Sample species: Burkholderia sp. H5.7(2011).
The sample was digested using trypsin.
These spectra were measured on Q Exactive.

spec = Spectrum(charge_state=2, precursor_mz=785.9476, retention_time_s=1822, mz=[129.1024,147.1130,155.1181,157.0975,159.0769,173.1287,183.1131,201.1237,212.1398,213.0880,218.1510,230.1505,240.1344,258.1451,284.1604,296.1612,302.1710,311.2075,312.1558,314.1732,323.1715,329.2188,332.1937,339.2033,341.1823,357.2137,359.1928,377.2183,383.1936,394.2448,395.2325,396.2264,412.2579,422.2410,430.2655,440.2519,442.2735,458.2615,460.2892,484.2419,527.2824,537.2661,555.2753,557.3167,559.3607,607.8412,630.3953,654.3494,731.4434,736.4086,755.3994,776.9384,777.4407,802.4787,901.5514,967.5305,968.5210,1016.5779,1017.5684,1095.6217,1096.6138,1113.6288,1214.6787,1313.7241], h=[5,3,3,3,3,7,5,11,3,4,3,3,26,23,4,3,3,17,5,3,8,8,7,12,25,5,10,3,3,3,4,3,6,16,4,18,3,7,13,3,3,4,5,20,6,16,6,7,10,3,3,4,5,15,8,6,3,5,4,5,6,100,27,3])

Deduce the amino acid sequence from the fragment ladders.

A neutral mass of 1569.881 Da follows from the precursor at m/z 785.9476 with charge 2+.

y ions: C-terminus first, starting mass water plus a proton (19.018):
y1 147.1130: +128.0952 = K
y2 218.1510: +71.0380 = A
y3 332.1937: +114.0427 = N
y4 460.2892: +128.0955 = K
y5 559.3607: +99.0715 = V
y6 630.3953: +71.0346 = A
y7 731.4434: +101.0481 = T
y8 802.4787: +71.0353 = A
y9 901.5514: +99.0727 = V
y10 1016.5779: +115.0265 = D
y11 1113.6288: +97.0509 = P
y12 1214.6787: +101.0499 = T
The gap from the last y ion to the whole peptide (MH+) is 356.21, which corresponds to unidentified residues

b ladder, starting at 1.007 for a proton, read from the N-terminus:
b(n) 157.0975: +156.0902 = a gap (could be R, or G + V, in either order)
b(n) 258.1451: +101.0476 = T
b(n) 357.2137: +99.0686 = V
b(n) 458.2615: +101.0478 = T

Reading, N- to C-terminus: [156.0902 Da]TVTPDVATAVKNAK (unresolved stretches are given as masses).

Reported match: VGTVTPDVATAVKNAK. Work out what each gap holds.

156.0902 Da is VG, whose residues add up to 156.090.
Peptide mass: 1569.873 Da (calculated).

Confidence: 0.99
Annotation: y1 147.1130; y2 218.1510; y3 332.1937; y4 460.2892; y5 559.3607; y6 630.3953; y7 731.4434; y8 802.4787; y9 901.5514; y10 1016.5779; y11 1113.6288; y11 2+ 557.3167; y12 1214.6787; y12 2+ 607.8412; y15 2+ 736.4086; b2 157.0975; b3 258.1451; b4 357.2137; b5 458.2615; y2-NH3 201.1237; y9-H2O 2+ 442.2735; y11-H2O 1095.6217; b3-H2O 240.1344; b4-H2O 339.2033; b5-H2O 440.2519; a2 129.1024; a3 230.1505; a4 329.2188; a5 430.2655; precursor-H2O 2+ 776.9384; internal-GT 159.0769; internal-PD 213.0880; internal-TVT-H2O 284.1604; internal-TVT 302.1710; internal-PDV 312.1558; internal-GTVT 359.1928; internal-PDVA 383.1936; internal-PDVAT 484.2419; internal-PDVATA 555.2753; precursor-H2O 2+ 13C 777.4407